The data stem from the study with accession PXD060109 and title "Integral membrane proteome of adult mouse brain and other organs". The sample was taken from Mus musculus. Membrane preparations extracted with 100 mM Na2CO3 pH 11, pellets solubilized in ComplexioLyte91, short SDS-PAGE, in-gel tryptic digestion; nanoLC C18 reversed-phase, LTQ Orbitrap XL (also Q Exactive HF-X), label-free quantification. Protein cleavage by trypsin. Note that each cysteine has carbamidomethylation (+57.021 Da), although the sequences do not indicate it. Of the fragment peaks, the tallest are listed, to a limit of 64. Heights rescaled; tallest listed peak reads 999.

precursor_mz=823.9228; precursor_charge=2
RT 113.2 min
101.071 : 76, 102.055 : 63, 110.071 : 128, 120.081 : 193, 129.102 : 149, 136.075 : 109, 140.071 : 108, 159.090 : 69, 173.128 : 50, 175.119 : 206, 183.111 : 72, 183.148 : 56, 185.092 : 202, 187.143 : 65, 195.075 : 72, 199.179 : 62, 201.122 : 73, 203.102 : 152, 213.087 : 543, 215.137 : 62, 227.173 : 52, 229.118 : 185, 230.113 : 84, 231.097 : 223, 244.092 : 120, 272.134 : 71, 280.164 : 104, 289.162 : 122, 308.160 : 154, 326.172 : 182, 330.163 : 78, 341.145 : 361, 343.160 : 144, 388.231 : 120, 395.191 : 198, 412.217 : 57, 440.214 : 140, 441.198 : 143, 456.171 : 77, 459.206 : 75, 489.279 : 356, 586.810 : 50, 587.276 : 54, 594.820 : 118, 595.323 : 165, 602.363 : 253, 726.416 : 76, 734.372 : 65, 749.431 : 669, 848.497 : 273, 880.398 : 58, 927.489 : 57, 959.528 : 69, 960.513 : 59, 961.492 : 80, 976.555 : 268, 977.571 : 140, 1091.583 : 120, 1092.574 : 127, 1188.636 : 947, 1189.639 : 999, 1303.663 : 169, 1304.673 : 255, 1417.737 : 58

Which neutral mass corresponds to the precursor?
Applying (m/z − 1.00728) × 2 yields 1645.831 Da.

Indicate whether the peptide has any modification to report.
No, none to report.

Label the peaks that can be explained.
y1 +R = 175.119, y2 +N = 289.162, y3 +V = 388.231, y4 +T = 489.279, y5 +L = 602.363, y6 +F = 749.431, y7 +V = 848.497, y8 +Q = 976.555, y9 +D = 1091.583, y10 +P = 1188.636, y10^2 = 594.820, y11 +D = 1303.663, b2 +ET = 231.097, b4 +LD = 459.206, y2-NH3 = 272.134, y8-NH3 = 959.528, b2-H2O = 213.087, b3-H2O = 326.172, b4-H2O = 441.198, b8-H2O = 880.398, a1 = 102.055, a2 = 203.102, internal TV-CO = 173.128, internal TV-H2O = 183.111, internal TL-CO = 187.143, internal TV = 201.122, internal TL = 215.137, internal LD = 229.118, internal DQ = 244.092, internal TLD = 330.163, internal PDQ = 341.145, internal DQV = 343.160, internal PDQV = 440.214, internal DPDQ = 456.171, Imm-Q = 101.071, Imm-F = 120.081, y10^2 isotope = 595.323, y10 isotope = 1189.639, y11 isotope = 1304.673

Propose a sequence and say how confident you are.
ETLDPDQVFLTVNR - very high, 99%

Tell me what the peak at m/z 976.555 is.
The ion y8 gives the peak at m/z 976.555; it corresponds to the last 8 residues (QVFLTVNR), charge 1+.

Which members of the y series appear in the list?
y1, y2, y3, y4, y5, y6, y7, y8, y9, y10 and y11.